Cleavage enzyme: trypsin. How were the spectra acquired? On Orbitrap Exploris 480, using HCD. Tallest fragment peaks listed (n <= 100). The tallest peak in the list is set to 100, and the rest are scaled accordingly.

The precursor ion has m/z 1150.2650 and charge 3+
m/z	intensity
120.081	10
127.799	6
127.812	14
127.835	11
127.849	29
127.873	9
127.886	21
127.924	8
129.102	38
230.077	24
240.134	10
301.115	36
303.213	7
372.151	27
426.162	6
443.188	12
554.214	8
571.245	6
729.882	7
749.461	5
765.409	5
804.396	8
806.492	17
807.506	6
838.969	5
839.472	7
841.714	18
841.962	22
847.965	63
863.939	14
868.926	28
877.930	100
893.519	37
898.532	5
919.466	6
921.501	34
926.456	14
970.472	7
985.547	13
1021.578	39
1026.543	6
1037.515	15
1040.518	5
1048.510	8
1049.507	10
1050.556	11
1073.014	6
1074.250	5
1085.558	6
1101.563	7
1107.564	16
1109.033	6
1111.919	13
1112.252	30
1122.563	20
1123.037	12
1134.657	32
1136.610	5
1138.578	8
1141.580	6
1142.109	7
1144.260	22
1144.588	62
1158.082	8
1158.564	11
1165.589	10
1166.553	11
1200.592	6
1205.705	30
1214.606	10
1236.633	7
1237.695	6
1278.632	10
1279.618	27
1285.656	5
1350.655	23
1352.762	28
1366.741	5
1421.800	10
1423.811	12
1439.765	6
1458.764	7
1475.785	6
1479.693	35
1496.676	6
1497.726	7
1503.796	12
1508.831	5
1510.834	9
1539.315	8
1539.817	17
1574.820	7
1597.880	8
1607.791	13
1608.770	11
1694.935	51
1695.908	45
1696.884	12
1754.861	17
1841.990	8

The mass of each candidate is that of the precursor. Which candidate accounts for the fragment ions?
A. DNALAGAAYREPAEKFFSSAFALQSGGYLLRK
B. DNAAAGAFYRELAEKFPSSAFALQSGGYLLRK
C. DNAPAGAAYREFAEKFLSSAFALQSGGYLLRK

B
The counts of b and y ions that match are 18 for A, 36 for B and 18 for C.

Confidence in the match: secure, 99%
Annotation:
b16++: 877.930
y16++: 847.965
precursor-NH3+++: 1144.588
y16: 1694.935
y9: 1021.578
y1-H2O: 129.102
y8: 893.519
b3: 301.115
b14: 1479.693
y17++: 921.501
y10: 1134.657
y11: 1205.705
y31+++ 13C: 1112.252
b16-H2O++: 868.926
y12: 1352.762
b4: 372.151
b12: 1279.618
b2: 230.077
b13: 1350.655
precursor-H2O+++: 1144.260
y28++ 13C: 1539.817
y7: 806.492
b16: 1754.861
b17++: 926.456
b15: 1607.791
y18++: 985.547
y31+++: 1111.919
b5: 443.188
y13: 1423.811
y27++: 1503.796
b24++: 1278.632
immonium F: 120.081
b23++: 1214.606
y14: 1510.834
y28++: 1539.315
b7-NH3: 554.214
y15: 1597.880
b15++: 804.396
y17: 1841.990
y16-H2O++ 13C: 839.472
y21++: 1142.109
y29++: 1574.820
y2: 303.213
b7: 571.245
y25++: 1439.765
b5-NH3: 426.162
y16-H2O++: 838.969
y6: 749.461